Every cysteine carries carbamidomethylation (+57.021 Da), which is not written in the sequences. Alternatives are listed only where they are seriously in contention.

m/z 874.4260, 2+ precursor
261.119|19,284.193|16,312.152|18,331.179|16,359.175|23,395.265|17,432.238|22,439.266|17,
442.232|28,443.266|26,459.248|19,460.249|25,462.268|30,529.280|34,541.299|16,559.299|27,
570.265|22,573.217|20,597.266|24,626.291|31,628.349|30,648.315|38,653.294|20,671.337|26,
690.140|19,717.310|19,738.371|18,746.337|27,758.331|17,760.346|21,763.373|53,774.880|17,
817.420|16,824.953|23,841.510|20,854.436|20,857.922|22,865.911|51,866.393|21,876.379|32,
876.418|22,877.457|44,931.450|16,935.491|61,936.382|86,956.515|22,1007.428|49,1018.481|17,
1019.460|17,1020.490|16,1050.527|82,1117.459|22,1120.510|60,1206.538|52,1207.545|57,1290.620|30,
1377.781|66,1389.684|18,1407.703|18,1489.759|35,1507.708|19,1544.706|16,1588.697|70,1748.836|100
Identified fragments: [(936.382, "y9"), (1007.428, "y10"), (1120.510, "y11"), (1389.684, "y14"), (359.175, "b4"), (628.349, "b7"), (956.515, "b11"), (1290.620, "b14"), (331.179, "a4"), (865.911, "p-NH3++")]
Best match: MGVAVGILASGCSSPADR, 90%
Elemental formula: C71H122N22O25S2; Precursor mass error: -1.1 ppm; Matched intensity: 20%; Bonds covered: 6 of 17; From protein: Testis-expressed protein 44 (Tex44, Q9DA60); Position in protein: 438-455; Measured neutral mass: 1746.837 Da; Order not shown by the fragments: M1-A4, V5-I7, S10-G11, C12-S14, P15-R18

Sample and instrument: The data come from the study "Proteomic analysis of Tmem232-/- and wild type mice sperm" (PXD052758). Organism of origin: Mus musculus. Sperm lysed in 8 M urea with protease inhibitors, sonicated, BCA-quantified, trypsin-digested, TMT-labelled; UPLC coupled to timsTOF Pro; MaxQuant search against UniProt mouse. The sample: material: sperm from caudal epididymis; time: 8 weeks old; multiplexed genotypes: Tmem232 knockout and wild type. Protein cleavage by trypsin. The experiment used timsTOF Pro as its mass spectrometer. Peaks come from MaxQuant's processed lists, in which most multiply charged fragments are given as 1+.